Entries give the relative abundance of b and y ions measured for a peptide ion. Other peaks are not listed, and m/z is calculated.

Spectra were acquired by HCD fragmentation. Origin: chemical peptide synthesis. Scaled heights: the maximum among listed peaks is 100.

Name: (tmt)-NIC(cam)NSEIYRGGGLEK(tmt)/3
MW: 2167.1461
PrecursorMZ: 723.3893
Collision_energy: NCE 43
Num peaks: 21
344.21 100 b1
376.28 69 y1
457.30 41 b2
505.32 19 y2
554.82 3 y8^2+
611.36 8 y9^2+
617.33 19 b3
675.42 7 y4
690.35 3 b9^2+
719.40 2 y11^2+
731.37 17 b4
732.45 6 y5
776.42 2 y12^2+
789.47 24 y6
818.40 17 b5
856.44 4 y13^2+
896.95 2 b14^2+
912.98 3 y14^2+
947.45 25 b6
1060.53 6 b7
1223.59 3 b8

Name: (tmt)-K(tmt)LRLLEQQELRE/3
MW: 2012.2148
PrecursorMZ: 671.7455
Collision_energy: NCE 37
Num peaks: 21
148.06 13 y1
294.22 11 b1^2+
304.16 9 y2
350.76 5 b2^2+
417.25 100 y3
428.81 22 b3^2+
485.35 4 b4^2+
541.89 4 b5^2+
546.29 6 y4
587.43 15 b1
606.42 40 b6^2+
670.44 35 b7^2+
674.35 7 y5
713.90 4 y11^2+
734.47 43 b8^2+
799.00 82 b9^2+
802.41 26 y6
855.54 25 b10^2+
931.45 8 y7
1044.53 8 y8
1157.62 12 y9

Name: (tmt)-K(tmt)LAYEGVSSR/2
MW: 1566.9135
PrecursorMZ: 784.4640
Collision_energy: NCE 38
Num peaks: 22
175.12 55 y1
262.15 10 y2
349.18 8 y3
448.25 4 y4
505.27 100 y5
532.33 23 b5^2+
560.84 70 b6^2+
587.43 52 b1
610.38 33 b7^2+
634.32 7 y6
653.89 19 b8^2+
697.41 12 b9^2+
700.51 21 b2
771.55 26 b3
797.38 13 y7
868.42 21 y8
934.61 15 b4
981.50 32 y9
1063.66 29 b5
1120.68 13 b6
1219.75 9 b7
1306.78 6 b8

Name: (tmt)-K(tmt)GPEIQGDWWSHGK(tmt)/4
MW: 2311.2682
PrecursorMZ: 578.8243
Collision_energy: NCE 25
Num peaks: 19
285.68 41 y3^2+
322.73 2 b2^2+
329.20 26 y4^2+
376.28 8 y1
422.24 7 y5^2+
433.30 55 y2
435.78 9 b4^2+
492.32 3 b5^2+
515.28 53 y6^2+
570.36 26 y3
584.86 3 b7^2+
627.33 6 b12^3+
642.37 100 b8^2+
646.34 4 b13^3+
657.39 23 y4
735.41 37 b9^2+
828.45 11 b10^2+
843.47 2 y5
871.97 21 b11^2+

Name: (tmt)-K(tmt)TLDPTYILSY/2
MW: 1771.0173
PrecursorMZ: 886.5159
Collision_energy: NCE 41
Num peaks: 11
182.08 16 y1
269.11 16 y2
507.32 28 b5^2+
557.85 100 b6^2+
587.43 24 b1
639.38 32 b7^2+
688.48 16 b2
801.56 12 b3
916.59 92 b4
1114.69 12 b6
1277.75 8 b7

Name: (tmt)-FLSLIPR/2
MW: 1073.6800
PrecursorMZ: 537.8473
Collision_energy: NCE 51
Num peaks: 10
175.12 49 y1
272.17 45 y2
377.24 64 b1
385.26 5 y3
490.32 65 b2
498.34 4 y4
577.35 100 b3
585.37 6 y5
690.44 10 b4
698.46 5 y6

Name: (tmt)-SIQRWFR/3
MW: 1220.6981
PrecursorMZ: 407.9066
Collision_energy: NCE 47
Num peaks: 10
175.12 89 y1
317.20 100 b1
322.19 35 y2
332.69 1 y4^2+
357.73 11 b4^2+
396.72 2 y5^2+
430.29 22 b2
453.26 1 y6^2+
508.27 19 y3
558.34 8 b3

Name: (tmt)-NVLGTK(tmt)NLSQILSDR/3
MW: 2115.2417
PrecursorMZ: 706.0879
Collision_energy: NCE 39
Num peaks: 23
175.12 100 y1
344.21 42 b1
377.18 11 y3
443.28 37 b2
490.26 11 y4
536.35 16 b6^2+
556.37 21 b3
593.37 26 b7^2+
603.35 5 y5
613.39 11 b4
649.91 16 b8^2+
693.43 26 b9^2+
701.91 11 y10^2+
731.40 5 y6
757.46 47 b10^2+
780.95 16 y12^2+
814.00 21 b11^2+
818.44 16 y7
837.49 21 y13^2+
870.54 5 b12^2+
887.03 11 y14^2+
971.57 26 b14^2+
1045.56 5 y9

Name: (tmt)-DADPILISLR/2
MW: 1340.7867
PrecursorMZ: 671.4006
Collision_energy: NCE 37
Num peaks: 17
175.12 22 y1
288.20 3 y2
345.20 15 b1
375.24 4 y3
416.23 6 b2
488.32 2 y4
531.26 83 b3
601.40 3 y5
628.31 9 b4
741.40 24 b5
811.54 100 y7
854.48 20 b6
926.57 3 y8
967.57 5 b7
997.60 10 y9
1054.60 3 b8
1167.68 3 b9

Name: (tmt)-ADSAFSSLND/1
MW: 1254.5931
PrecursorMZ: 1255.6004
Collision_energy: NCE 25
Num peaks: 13
301.21 16 b1
361.17 2 y3
416.23 92 b2
503.27 27 b3
574.30 68 b4
682.30 4 y6
721.37 100 b5
753.34 2 y7
808.40 69 b6
895.44 70 b7
955.40 2 y9
1008.52 91 b8
1122.56 87 b9